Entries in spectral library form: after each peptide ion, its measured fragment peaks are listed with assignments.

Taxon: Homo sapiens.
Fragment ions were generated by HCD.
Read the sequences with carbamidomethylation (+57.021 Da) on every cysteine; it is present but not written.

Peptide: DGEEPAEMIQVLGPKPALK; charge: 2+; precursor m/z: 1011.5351
129.103 16 y1-H2O
130.051 9
141.103 16 internal PA-CO
147.114 8 y1
166.051 5
169.098 37 internal PA
173.057 13 b2
183.078 13 internal AE-H2O
200.105 35
201.089 12 internal AE
226.156 25 internal PK
229.120 11
241.084 11 internal EE-H2O
259.094 9 internal EE
260.199 12 y2
282.183 18 internal PAL
283.178 14 internal GPK
284.090 5 b3-H2O
298.141 37 internal EPA
299.175 10
302.100 15 b3
332.130 5 internal AEM
342.205 5
375.237 13
409.175 13
410.278 10 y4-H2O
428.223 8
428.289 100 y4
429.182 31 internal PAEM
431.144 11 b4
451.270 9
491.200 5
522.306 9
540.217 10
542.267 12 internal PAEMI
564.354 39
653.438 27 y6
670.332 15 internal PAEMIQ
677.432 16
692.452 5
710.266 8 b7-H2O
710.460 87 y7
728.282 9 b7
769.402 13
772.402 16
796.470 12 y15 2+
796.976 19 y15 2+ 13C
823.547 54 y8
859.323 12 b8
903.446 5
922.611 38 y9
965.019 9
1032.667 5
1033.647 27 y10-NH3
1050.515 5
1050.687 27
1051.675 13
1073.059 11
1163.776 29
1164.757 11
1294.811 19 y12
1295.793 14
1424.849 12
1591.947 16 y15
Confidence: near certain, 99%

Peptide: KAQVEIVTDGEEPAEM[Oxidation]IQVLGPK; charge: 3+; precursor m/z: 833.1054
129.103 27 y1-H2O
130.051 6
130.087 8 y1-NH3
136.076 5
141.103 30 internal PA-CO
147.114 11 y1
155.082 9 internal GP
159.077 7 internal GE-CO
166.051 8
169.098 34 internal PA
170.046 7
173.057 6 internal DG
183.078 10
183.114 9 b2-NH3
187.072 8 internal GE
195.077 6
200.105 37 internal AQ
212.105 5
213.087 6
217.083 7 internal TD
226.157 14 y2-H2O
227.100 6
229.119 22 internal VE
241.084 12
244.166 33 y2
274.104 8 internal TDG
284.088 6 internal DGE-H2O
296.453 6
298.110 7
298.141 39 internal EPA
299.174 11 internal AQV
301.188 100 y3
302.101 7 internal DGE
355.072 12
376.156 8
381.177 11
385.136 11
403.140 7
414.273 57 y4
445.178 12 internal PAEM[Oxidation]
453.240 10
513.346 45 y5
514.185 8
532.193 13
599.833 89 y11 2+
624.374 31 y6-NH3
641.403 68 y6
664.378 11
669.401 44 b6
699.393 11
754.487 60 y7
768.464 42 b7
837.524 28 y8-CH4SO
901.536 46 y8
966.564 31 y9-CH4SO
984.535 13 b9
1030.570 35 y9
1041.546 9
1101.605 36 y10
1134.655 31 y11-CH4SO
1198.656 45 y11
1200.640 9
1299.651 26 b12
1326.738 11
Confidence: near certain, 99%

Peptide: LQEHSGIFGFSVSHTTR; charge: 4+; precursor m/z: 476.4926
133.043 9
135.122 20
136.075 10
136.106 8
143.118 34
147.112 21
153.132 23
157.133 7
159.091 32
159.112 22
170.059 10
171.112 23
173.129 41
175.118 18 y1
177.102 26
199.180 25
200.140 9
201.123 11
205.097 21
225.098 7
227.175 7
229.099 7
233.165 41
246.127 100
248.161 8
250.185 58
257.640 17 y4 2+
267.108 7
274.118 36
276.064 18
301.156 23 y5 2+
369.201 22
377.214 25 y3
389.149 18
394.207 26 y7 2+
407.229 38
418.229 10
450.300 8
467.262 10
467.748 30
496.251 47 y9 2+
514.274 30 y4
554.294 11
569.786 23 y10 2+
579.318 17
585.613 7
591.955 7
601.303 83 y5
635.289 8
650.308 11
652.305 24 b6
666.408 7
676.469 8
678.384 70
691.340 49
700.375 20 y6
733.718 7
781.423 35
787.404 55 y7
815.475 7
838.411 37
839.392 7
852.459 23
991.497 10 y9
Confidence: near certain, 99%